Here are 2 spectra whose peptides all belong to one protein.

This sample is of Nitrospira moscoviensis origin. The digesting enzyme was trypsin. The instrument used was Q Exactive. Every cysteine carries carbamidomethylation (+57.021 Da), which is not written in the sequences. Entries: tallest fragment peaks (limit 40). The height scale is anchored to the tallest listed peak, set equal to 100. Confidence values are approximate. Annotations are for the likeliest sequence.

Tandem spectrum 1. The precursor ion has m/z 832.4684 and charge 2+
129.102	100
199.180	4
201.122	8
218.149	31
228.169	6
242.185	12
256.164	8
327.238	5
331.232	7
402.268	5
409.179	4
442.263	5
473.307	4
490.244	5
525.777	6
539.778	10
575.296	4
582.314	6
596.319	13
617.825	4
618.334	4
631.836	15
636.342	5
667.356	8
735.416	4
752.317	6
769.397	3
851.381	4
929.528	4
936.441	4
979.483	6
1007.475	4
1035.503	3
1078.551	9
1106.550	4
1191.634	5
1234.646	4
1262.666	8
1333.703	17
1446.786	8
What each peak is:
201.122  y2-NH3
218.149  y2
228.169  b2
242.185  internal-LK
256.164  internal-LAA
327.238  b3
331.232  y3
402.268  y4
409.179  internal-VDGH
442.263  b4
473.307  y5
490.244  b9 2+
539.778  b10 2+
596.319  b11 2+
618.334  b6-H2O
631.836  b12 2+
636.342  b6
667.356  b13 2+
735.416  b7
929.528  y9
979.483  b9
1078.551  b10
1191.634  b11
1262.666  b12
1333.703  b13
1446.786  b14
Best candidate: VKVDGHVDEVLAALKA
Confidence: almost certain, 98%

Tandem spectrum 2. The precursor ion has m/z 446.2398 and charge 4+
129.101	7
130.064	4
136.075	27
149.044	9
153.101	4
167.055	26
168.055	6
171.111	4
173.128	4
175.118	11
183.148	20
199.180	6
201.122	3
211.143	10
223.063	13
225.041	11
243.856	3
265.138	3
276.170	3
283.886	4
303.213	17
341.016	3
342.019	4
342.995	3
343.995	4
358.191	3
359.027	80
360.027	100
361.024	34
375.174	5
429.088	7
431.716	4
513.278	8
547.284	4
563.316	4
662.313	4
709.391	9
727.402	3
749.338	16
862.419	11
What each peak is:
175.118  y1
265.138  y4-H2O 2+
276.170  b2
303.213  y2
358.191  y9 3+
375.174  y6 2+
431.716  y7 2+
547.284  y4
563.316  b5
662.313  y5
749.338  y6
862.419  y7
Best candidate: KFSLSFPLLSDEDKR
Confidence: almost certain, 99%

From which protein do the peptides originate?
thioredoxin-dependent peroxiredoxin (bcp, A0A0K2GAH9).

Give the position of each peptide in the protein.
KFSLSFPLLSDEDKR (85-99), VKVDGHVDEVLAALKA (140-155).

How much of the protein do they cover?
Coverage = 31/155 residues = 20%.